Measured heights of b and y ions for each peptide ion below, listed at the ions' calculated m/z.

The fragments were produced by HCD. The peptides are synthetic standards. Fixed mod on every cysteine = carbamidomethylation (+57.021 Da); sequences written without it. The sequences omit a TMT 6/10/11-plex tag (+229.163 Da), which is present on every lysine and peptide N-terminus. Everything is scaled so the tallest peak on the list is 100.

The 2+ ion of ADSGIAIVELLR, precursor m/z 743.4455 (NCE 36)
175.119=95 <y1>
288.203=10 <y2>
301.207=31 <b1>
401.287=42 <y3>
416.234=100 <b2>
503.266=13 <b3>
530.330=6 <y4>
560.288=25 <b4>
629.398=7 <y5>
673.372=39 <b5>
742.482=12 <y6>
744.409=94 <b6>
813.519=21 <y7>
857.493=61 <b7>
926.603=5 <y8>
956.561=22 <b8>
983.625=13 <y9>
1070.657=65 <y10>
1085.604=40 <b9>
1185.684=21 <y11>
1198.688=14 <b10>
1311.772=7 <b11>

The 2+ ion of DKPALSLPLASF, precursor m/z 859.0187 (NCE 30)
166.086=3 <y1>
253.118=4 <y2>
324.155=3 <y3>
345.197=9 <b1>
534.292=41 <y5>
535.834=29 <b6^2>
592.376=100 <b7^2>
640.903=25 <b8^2>
647.376=3 <y6>
697.445=86 <b9^2>
702.455=7 <b2>
732.963=84 <b10^2>
776.479=35 <b11^2>
870.545=2 <b4>
983.629=6 <b5>
1015.582=1 <y10>
1070.661=11 <b6>
1183.745=35 <b7>
1372.840=3 <y11>
1393.882=2 <b9>
1464.919=1 <b10>

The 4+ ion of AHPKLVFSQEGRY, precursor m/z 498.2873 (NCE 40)
182.081=2 <y1>
219.637=15 <b2^2>
268.163=4 <b3^2>
298.197=100 <b4^3>
301.207=30 <b1>
335.892=29 <b5^3>
338.182=1 <y2>
368.915=3 <b6^3>
395.204=16 <y3>
438.266=74 <b2>
446.792=29 <b4^2>
503.334=17 <b5^2>
524.246=12 <y4>
552.868=8 <b6^2>
626.403=2 <b7^2>
652.305=7 <y5>
739.337=17 <y6>
886.405=14 <y7>
985.474=3 <y8>
1098.558=1 <y9>

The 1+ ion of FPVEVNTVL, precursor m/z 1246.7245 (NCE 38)
377.239=100 <b1>
474.291=20 <b2>
573.360=22 <b3>
702.402=59 <b4>
801.471=12 <b5>
870.493=1 <y8>
915.514=14 <b6>
1016.561=6 <b7>
1115.630=1 <b8>

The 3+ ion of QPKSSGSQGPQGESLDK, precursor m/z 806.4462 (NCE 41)
358.229=71 <b1>
376.276=100 <y1>
406.773=5 <b3^2>
450.289=4 <b4^2>
491.303=32 <y2>
493.805=5 <b5^2>
522.316=11 <b6^2>
565.832=20 <b7^2>
604.387=17 <y3>
629.861=23 <b8^2>
658.372=26 <b9^2>
691.419=32 <y4>
770.928=12 <b11^2>
799.439=5 <b12^2>
812.539=7 <b3>
820.461=10 <y5>
863.960=4 <b13^2>
877.483=33 <y6>
1005.541=6 <y7>
1021.531=4 <b16^2>
1030.555=14 <y16^2>
1102.594=10 <y8>
1159.616=11 <y9>
1258.716=4 <b8>
1315.737=4 <b9>

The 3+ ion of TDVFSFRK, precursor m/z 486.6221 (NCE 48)
266.692=1 <y2^2>
331.218=9 <b1>
340.226=1 <y3^2>
376.276=29 <y1>
383.742=2 <y4^2>
446.245=100 <b2>
457.276=1 <y5^2>
506.811=7 <y6^2>
541.795=1 <b7^2>
545.313=26 <b3>
564.324=1 <y7^2>
692.382=8 <b4>
779.414=4 <b5>
926.482=1 <b6>

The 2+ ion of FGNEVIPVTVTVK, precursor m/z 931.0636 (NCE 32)
376.276=47 <y1>
377.239=14 <b1>
434.260=6 <b2>
475.344=18 <y2>
548.303=10 <b3>
576.392=31 <y3>
675.460=9 <y4>
677.346=41 <b4>
776.414=62 <b5>
875.576=3 <y6>
889.498=100 <b6>
972.629=91 <y7>
986.551=2 <b7>
1085.713=17 <y8>
1184.782=7 <y9>
1186.667=4 <b9>
1285.735=5 <b10>
1313.824=2 <y10>
1386.783=3 <b11>
1427.867=1 <y11>
1484.889=4 <y12>
1485.851=5 <b12>

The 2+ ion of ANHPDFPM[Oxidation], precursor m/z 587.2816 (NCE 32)
166.053=11 <y1>
263.106=100 <y2>
301.207=2 <b1>
382.698=69 <b5^2>
410.174=14 <y3>
415.250=17 <b2>
456.232=31 <b6^2>
504.759=14 <b7^2>
552.309=71 <b3>
622.254=9 <y5>
649.362=1 <b4>
764.389=49 <b5>
911.457=31 <b6>

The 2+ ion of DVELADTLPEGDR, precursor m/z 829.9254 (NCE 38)
175.119=85 <y1>
345.197=78 <b1>
347.167=50 <y3>
444.266=30 <b2>
476.210=5 <y4>
573.308=56 <b3>
686.392=42 <b4>
757.429=27 <b5>
787.394=100 <y7>
872.456=77 <b6>
902.421=12 <y8>
973.504=45 <b7>
1215.585=16 <y11>
1314.654=25 <y12>
1484.732=10 <b12>

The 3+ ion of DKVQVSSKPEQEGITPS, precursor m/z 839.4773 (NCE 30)
203.103=100 <y2>
304.150=30 <y3>
345.197=6 <b1>
351.731=1 <b2^2>
401.265=3 <b3^2>
465.295=12 <b4^2>
514.829=8 <b5^2>
558.345=5 <b6^2>
601.861=2 <b7^2>
702.455=2 <b2>
780.490=33 <b8^2>
801.523=2 <b3>
893.538=8 <b10^2>
929.582=2 <b4>
957.567=6 <b11^2>
1022.088=10 <b12^2>
1050.599=27 <b13^2>
1107.141=26 <b14^2>
1157.665=27 <b15^2>

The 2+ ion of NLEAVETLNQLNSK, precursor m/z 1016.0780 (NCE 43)
344.213=100 <b1>
376.276=25 <y1>
457.297=34 <b2>
463.308=25 <y2>
577.351=21 <y3>
586.340=70 <b3>
657.377=47 <b4>
690.435=9 <y4>
756.445=21 <b5>
818.493=4 <y5>
885.488=17 <b6>
932.536=4 <y6>
986.536=7 <b7>
1045.620=2 <y7>
1099.620=1 <b8>
1146.668=2 <y8>
1213.663=3 <b9>
1275.711=2 <y9>
1341.721=1 <b10>

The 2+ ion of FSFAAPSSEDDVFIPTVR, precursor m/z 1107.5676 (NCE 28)
175.119=14 <y1>
274.187=2 <y2>
375.235=2 <y3>
377.239=24 <b1>
464.271=17 <b2>
472.288=49 <y4>
585.372=7 <y5>
611.339=24 <b3>
682.376=47 <b4>
731.365=2 <y13^2>
732.440=7 <y6>
753.413=100 <b5>
831.509=41 <y7>
850.466=2 <b6>
937.498=3 <b7>
946.536=24 <y8>
1024.530=2 <b8>
1061.563=7 <y9>
1153.573=5 <b9>
1190.605=2 <y10>
1268.600=15 <b10>
1277.637=3 <y11>
1364.669=3 <y12>
1383.627=20 <b11>
1461.722=47 <y13>
1482.695=3 <b12>
1532.759=10 <y14>
1603.796=8 <y15>
1629.763=4 <b13>
1742.848=8 <b14>
1750.865=3 <y16>
1837.897=3 <y17>

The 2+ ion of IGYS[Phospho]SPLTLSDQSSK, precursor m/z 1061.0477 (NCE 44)
343.254=86 <b1>
376.276=69 <y1>
400.276=100 <b2>
463.308=43 <y2>
550.340=39 <y3>
563.339=42 <b3>
678.398=43 <y4>
793.425=11 <y5>
880.457=25 <y6>
993.541=11 <y7>
1094.589=9 <y8>
1304.726=6 <y10>

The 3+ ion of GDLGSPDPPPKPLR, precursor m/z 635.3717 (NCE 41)
175.119=16 <y1>
287.192=5 <b1>
385.256=11 <y3>
402.219=52 <b2>
420.287=19 <y5^2>
468.813=100 <y6^2>
515.303=13 <b3>
517.340=73 <y7^2>
572.324=25 <b4>
659.356=27 <b5>
742.514=3 <y4>
756.409=2 <b6>
839.566=34 <y5>
871.436=56 <b7>
936.619=25 <y6>
1033.672=13 <y7>